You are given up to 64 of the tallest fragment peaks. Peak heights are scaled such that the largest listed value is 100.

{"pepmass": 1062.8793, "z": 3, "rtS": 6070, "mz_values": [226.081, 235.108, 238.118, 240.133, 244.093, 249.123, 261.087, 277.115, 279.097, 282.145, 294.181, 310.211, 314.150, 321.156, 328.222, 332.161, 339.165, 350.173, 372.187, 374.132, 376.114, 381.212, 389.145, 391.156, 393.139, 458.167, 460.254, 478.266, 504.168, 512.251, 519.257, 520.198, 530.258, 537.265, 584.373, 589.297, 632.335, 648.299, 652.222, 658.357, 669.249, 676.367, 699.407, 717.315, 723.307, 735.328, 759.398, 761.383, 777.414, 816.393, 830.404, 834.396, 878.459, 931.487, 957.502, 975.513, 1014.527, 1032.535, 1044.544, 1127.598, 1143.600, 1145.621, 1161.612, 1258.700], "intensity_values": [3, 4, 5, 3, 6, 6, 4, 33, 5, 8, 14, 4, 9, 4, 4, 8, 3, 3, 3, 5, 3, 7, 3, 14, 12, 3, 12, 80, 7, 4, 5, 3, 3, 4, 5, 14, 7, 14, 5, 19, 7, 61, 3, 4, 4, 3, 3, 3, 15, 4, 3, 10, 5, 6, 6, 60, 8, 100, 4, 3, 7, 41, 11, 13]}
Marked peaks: 294.18: y2; 381.21: y3; 478.27: y4; 676.37: y6; 777.41: y7; 878.46: y8; 1032.54: y10; 1145.62: y11; 1258.70: y12; 328.22: b3; 584.37: b5; 699.41: b6; 975.51: b8; 1161.61: b10; 460.25: y4-18; 658.36: y6-18; 759.40: y7-18; 1014.53: y10-18; 1127.60: y11-18; 310.21: b3-18; 957.50: b8-18; 1044.54: b9-18; 1143.60: b10-18; 235.11: internal-SF; 244.09: internal-QD; 249.12: internal-FE-28; 277.12: internal-FE; 279.10: internal-YD; 314.15: internal-PSF-18; 332.16: internal-PSF; 372.19: internal-KQD; 393.14: internal-NYD; 519.26: internal-KQDF; 530.26: internal-PTPSF
Peptide call: TLIKQDFESVFENYDVIIGPTTPTPSFK (confidence 99%)
Mods: none; Elemental formula: C148H224N32O46; Calculated mass: 3185.6172 Da; Mass error: -0.4 ppm; Bonds covered: 14 of 27

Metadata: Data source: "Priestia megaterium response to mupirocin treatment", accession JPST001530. Sample: Priestia megaterium NBRC 15308 = ATCC 14581. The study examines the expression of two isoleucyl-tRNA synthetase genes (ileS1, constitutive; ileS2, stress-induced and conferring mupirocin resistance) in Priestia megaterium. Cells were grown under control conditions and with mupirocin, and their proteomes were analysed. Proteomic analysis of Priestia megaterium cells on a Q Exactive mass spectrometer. Sample conditions: strain: NBRC 15308 (ATCC 14581). Protein cleavage by trypsin. Tandem mass spectra were obtained on Q Exactive.